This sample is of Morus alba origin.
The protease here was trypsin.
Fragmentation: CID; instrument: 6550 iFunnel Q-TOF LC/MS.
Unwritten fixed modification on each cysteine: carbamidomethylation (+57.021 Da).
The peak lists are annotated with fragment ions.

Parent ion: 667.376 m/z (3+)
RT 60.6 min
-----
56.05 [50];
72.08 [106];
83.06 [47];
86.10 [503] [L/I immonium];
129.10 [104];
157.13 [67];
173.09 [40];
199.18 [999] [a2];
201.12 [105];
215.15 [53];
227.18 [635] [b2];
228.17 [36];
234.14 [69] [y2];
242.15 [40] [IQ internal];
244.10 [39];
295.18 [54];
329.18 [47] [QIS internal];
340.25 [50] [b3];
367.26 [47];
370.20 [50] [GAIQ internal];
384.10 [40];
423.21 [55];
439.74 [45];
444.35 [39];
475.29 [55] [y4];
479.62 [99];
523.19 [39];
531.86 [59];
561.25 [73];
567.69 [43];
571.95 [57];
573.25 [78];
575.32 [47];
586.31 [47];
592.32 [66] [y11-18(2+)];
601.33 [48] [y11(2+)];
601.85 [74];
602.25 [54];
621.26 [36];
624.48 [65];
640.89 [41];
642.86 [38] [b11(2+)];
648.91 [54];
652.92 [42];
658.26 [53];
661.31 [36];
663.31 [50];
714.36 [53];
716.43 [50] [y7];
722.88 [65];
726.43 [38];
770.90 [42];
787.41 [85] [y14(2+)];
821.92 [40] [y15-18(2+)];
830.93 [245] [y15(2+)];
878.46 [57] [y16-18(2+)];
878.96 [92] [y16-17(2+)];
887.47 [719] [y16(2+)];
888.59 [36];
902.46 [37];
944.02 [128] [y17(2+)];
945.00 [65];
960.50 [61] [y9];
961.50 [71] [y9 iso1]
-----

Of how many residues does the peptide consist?
The peptide is 18 residues long.

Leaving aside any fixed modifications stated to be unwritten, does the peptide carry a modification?
Yes, the peptide has deamidation on N6.

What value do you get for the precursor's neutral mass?
1999.106 Da = 3 × (m/z − 1.00728).

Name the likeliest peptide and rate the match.
#1 LILSEN[Deamidated]KLKDEGAIQISK 0.85

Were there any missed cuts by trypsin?
Missed cleavages: 2; C-terminal to K7 and K9.

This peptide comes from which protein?
WPP domain-containing protein (L484_001000, W9RR90, Morus notabilis), residues 415 to 432.